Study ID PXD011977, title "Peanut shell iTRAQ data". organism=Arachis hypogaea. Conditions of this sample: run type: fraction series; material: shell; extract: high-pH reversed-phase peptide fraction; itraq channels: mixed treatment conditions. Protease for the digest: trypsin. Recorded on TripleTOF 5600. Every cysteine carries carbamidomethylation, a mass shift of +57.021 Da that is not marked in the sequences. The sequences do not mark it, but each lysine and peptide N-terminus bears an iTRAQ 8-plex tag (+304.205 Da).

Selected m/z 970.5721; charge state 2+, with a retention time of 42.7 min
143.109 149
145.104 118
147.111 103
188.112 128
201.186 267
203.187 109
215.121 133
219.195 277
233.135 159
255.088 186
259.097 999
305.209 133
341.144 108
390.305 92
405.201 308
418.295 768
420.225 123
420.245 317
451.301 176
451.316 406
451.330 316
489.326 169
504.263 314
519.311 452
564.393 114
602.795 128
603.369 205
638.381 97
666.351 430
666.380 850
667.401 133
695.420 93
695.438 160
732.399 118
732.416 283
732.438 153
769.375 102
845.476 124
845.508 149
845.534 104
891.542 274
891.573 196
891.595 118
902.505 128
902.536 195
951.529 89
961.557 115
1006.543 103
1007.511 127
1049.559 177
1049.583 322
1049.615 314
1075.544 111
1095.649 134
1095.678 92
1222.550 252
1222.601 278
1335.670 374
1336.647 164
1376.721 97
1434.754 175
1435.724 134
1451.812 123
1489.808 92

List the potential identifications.
#1 LANEIGFPVMIK: 99%

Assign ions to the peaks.
451.316 y1, 564.393 y2, 695.438 y3, 891.573 y5, 1095.649 y7, 1451.812 y10, 418.295 b1, 489.326 b2, 603.369 b3, 732.416 b4, 845.508 b5, 902.536 b6, 1049.583 b7, 1376.721 b10, 1489.808 b11, 390.305 a1, 961.557 prec-H2O²⁺, 305.209 cleaved tag

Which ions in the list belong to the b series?
b1, b2, b3, b4, b5, b6, b7, b10 and b11.

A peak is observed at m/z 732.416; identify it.
m/z 732.416 = b4; the first 4 residues (LANE), charge 1+.

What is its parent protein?
biotin carboxylase (Ahy_A03g013369, A0A445DVB4), residues 314 to 325; it is shared, with other genes numbering 7.